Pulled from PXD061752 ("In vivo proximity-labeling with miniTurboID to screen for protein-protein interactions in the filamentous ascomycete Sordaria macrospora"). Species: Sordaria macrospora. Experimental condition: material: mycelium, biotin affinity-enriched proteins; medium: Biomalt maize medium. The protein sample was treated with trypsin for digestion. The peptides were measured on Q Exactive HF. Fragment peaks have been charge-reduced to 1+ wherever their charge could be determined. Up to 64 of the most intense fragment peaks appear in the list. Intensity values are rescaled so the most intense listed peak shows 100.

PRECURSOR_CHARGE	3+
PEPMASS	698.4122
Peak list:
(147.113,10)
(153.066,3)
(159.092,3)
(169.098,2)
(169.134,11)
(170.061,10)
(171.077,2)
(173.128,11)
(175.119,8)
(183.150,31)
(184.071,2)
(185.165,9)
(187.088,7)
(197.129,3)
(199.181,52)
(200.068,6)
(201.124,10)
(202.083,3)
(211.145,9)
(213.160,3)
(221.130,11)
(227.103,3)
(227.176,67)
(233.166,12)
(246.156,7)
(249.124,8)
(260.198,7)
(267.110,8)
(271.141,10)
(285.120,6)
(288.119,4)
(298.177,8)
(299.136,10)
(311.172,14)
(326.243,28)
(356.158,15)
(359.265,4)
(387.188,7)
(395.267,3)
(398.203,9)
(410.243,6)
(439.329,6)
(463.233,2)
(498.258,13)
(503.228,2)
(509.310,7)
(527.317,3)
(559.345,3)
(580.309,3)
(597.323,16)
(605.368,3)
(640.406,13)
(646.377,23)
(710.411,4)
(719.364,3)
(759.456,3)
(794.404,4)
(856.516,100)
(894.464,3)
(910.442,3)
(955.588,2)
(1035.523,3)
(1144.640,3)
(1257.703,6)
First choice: ILVISNPVNSTVPISAEVLK
P(correct): 99%
Also possible: none in contention
Modifications: none; Precursor mass error: +0.2 ppm; Matched intensity: 75%; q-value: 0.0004; Source protein: Malate dehydrogenase (SMACR_07106, A0A8S8ZPP0); Position in protein: 115-134; Measured neutral mass: 2092.215 Da; Specificity: one end was not made by the enzyme
Assignments: y1+ = 147.113 | int(PV-CO) = 169.134 | int(IS-CO) = 173.128 | int(PI-CO) = 183.150 | int(SN-H2O) = 184.071 | int(LV-CO) = 185.165 | int(PV) = 197.129 | a2+ = 199.181 | int(IS) = 201.124 | int(SN) = 202.083 | int(PI) = 211.145 | int(LV) = 213.160 | b2+ = 227.176 | y2+ = 260.198 | int(SAE) = 288.119 | int(TVP) = 298.177 | int(SNP) = 299.136 | int(NPV) = 311.172 | b3+ = 326.243 | y3+ = 359.265 | int(SAEV) = 387.188 | int(SNPV) = 398.203 | b4+ = 439.329 | int(PISAE) = 498.258 | y5+ = 559.345 | int(PISAEV) = 597.323 | b6+ = 640.406 | y6+ = 646.377 | y7+ = 759.456 | y8+ = 856.516 | y9+ = 955.588 | y12+ = 1257.703